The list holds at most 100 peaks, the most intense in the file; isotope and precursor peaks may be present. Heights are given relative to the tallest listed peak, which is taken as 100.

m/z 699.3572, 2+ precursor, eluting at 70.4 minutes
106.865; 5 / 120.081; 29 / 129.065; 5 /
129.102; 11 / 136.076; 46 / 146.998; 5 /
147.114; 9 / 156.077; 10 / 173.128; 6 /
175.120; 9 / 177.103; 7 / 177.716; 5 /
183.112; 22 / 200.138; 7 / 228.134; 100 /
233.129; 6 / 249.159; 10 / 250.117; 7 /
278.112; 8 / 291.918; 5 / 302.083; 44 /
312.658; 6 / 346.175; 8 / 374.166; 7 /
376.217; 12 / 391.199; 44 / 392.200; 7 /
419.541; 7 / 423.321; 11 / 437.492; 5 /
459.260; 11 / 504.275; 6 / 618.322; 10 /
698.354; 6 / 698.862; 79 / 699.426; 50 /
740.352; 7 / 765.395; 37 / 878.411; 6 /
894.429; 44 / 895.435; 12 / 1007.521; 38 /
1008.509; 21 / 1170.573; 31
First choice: INYLEFNQTQK (very high)
Mods: none; Intensity explained: 57%; Bonds covered: 8 of 10; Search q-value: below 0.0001; Protein: Peptide ABC transporter substrate-binding protein (BSQ49_11180, A0A3S6QWT5); Protein positions: 290-300; Order taken from the database: I1-N2, T9-Q10
Ions assigned: y1 147.114, y3 376.217, y5 618.322, y6 765.395, y8 1007.521, y9 1170.573, b2 228.134, b3 391.199, b4 504.275, b7 894.429, y1-H2O 129.102, b3-NH3 374.166, a2 200.138, internal-NY-CO 250.117, internal-NY 278.112, immonium F 120.081, immonium Y 136.076, b3 iso1 392.200, b7 iso1 895.435

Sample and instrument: The protein sample was treated with trypsin for digestion. Mass spectrometer Q Exactive HF, fragmentation HCD.